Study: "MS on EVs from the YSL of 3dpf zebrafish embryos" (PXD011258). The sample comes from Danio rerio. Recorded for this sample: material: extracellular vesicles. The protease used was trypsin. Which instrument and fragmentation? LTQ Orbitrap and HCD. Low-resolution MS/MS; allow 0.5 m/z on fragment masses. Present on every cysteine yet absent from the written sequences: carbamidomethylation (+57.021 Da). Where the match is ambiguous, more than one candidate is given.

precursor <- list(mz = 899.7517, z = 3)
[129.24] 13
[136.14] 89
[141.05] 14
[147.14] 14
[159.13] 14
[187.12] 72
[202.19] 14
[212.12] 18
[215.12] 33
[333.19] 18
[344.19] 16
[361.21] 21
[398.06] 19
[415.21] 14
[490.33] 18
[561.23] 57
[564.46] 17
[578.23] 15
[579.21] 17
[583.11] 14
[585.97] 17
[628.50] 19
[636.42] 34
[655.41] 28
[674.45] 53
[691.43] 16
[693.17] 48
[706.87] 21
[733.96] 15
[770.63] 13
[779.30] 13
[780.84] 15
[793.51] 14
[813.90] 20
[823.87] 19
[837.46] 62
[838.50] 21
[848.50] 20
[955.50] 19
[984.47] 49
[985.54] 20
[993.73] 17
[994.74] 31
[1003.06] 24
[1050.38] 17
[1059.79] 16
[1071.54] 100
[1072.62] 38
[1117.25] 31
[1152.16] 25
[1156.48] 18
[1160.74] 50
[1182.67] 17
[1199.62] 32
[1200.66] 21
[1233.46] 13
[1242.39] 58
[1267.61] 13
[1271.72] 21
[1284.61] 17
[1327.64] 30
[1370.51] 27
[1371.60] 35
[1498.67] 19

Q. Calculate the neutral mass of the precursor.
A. 2696.233 Da, i.e. (m/z − 1.00728) × 3.

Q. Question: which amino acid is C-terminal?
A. Lysine [K].

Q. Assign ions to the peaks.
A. 136.14 -> immonium Y | 147.14 -> y1 | 187.12 -> a2 | 215.12 -> b2 | 344.19 -> y3-17 | 361.21 -> y3 | 490.33 -> y4 | 561.23 -> y5 | 579.21 -> b5 | 636.42 -> b11^2+ | 655.41 -> y11-18^2+ | 674.45 -> y6 | 693.17 -> b6 | 813.90 -> b14^2+ | 837.46 -> y7 | 838.50 -> y7 13C | 848.50 -> b15-18^2+ | 984.47 -> y8 | 985.54 -> y8 13C | 1003.06 -> y17^2+ | 1059.79 -> y18^2+ or b18-18^2+ | 1071.54 -> y9 | 1072.62 -> y9 13C | 1117.25 -> y19^2+ | 1156.48 -> b10 | 1160.74 -> y20^2+ | 1199.62 -> y10 | 1200.66 -> y10 13C | 1242.39 -> y21^2+ | 1327.64 -> y11 | 1370.51 -> b12 | 1498.67 -> b13

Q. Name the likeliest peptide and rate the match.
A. DVYSNNPNHDDVQQSFYLAETLK (confidence 99%)

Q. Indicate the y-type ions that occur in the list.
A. y1, y3, y4, y5, y6, y7, y8, y9, y10, y11, y17, y19, y20 and y21.